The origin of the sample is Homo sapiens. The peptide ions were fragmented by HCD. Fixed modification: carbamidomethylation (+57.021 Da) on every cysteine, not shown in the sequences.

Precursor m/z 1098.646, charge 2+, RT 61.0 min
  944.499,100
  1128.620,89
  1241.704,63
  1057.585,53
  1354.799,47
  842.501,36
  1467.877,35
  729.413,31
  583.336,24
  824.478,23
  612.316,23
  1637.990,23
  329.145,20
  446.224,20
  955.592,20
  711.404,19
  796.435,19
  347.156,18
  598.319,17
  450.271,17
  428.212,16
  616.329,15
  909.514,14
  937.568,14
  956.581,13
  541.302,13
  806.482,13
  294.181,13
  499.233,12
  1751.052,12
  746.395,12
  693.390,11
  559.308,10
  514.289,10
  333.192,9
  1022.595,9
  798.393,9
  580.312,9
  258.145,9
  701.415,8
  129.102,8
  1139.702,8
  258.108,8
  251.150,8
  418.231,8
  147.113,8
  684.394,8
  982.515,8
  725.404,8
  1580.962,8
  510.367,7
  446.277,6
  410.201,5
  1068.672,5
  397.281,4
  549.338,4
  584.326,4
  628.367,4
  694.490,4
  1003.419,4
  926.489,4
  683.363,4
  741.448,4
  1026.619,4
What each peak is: 147.113: y_1 +K; 333.192: y_2 +W; 446.277: y_3 +L; 583.336: y_4 +H; 746.395: y_5 +Y; 944.499: y_7 +PT; 1057.585: y_8 +L; 1128.620: y_9 +A; 1241.704: y_10 +L; 1354.799: y_11 +L; 1467.877: y_12 +L; 1580.962: y_13 +L; 1637.990: y_14 +G; 1751.052: y_15 +L; 347.156: b_4; 446.224: b_5 +V; 559.308: b_6 +L; 616.329: b_7 +G; 729.413: b_8 +L; 842.501: b_9 +L; 955.592: b_10 +L; 1068.672: b_11 +L; 1139.702: b_12 +A; 129.102: y_1-H2O; 926.489: y_7-H2O; 258.108: b_3-H2O; 329.145: b_4-H2O; 428.212: b_5-H2O; 541.302: b_6-H2O; 598.319: b_7-H2O; 711.404: b_8-H2O; 937.568: b_10-H2O; 418.231: a_5; 701.415: a_8; 251.150: int HL; 258.145: int SAV; 397.281: int LGLL; 499.233: int PTYH; 612.316: int PTYHL; 798.393: int PTYHLW
Sequence: TSSAVLGLLLLALPTYHLWK
Assignment confidence: 99%
Runners-up: none
Calculated monoisotopic mass: 2195.2718 Da | Backbone bonds with an ion: 15 of 19 | Source protein: Mucosal addressin cell adhesion molecule 1 (MADCAM1, Q13477) | Location: 324-343 | Measured neutral mass: 2195.277 Da